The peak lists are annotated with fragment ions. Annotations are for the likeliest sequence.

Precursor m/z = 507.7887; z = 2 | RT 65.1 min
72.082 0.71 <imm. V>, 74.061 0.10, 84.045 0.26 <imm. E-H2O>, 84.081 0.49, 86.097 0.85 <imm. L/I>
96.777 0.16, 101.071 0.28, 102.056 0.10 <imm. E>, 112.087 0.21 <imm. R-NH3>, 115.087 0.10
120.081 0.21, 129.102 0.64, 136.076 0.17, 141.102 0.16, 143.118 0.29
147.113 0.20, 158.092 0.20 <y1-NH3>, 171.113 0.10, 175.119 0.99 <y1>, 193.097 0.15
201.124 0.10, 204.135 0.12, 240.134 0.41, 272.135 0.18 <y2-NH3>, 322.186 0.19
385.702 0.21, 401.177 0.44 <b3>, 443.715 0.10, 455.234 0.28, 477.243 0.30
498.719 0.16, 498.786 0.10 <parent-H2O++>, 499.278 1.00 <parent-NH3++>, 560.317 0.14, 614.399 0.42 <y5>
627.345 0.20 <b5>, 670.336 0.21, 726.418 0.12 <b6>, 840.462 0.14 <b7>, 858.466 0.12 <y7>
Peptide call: REDILVNR
Assignment confidence: 0.99
Formula: C42H75N15O14 | Theoretical neutral mass: 1013.5618 Da | Matched intensity: 53% | Observed mass: 1013.563 Da

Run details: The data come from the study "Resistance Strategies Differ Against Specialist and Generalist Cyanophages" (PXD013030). Sample details: organism: Synechococcus; treatment: cyanophage infection. Digested with trypsin. Instrument and fragmentation method: Q Exactive, HCD.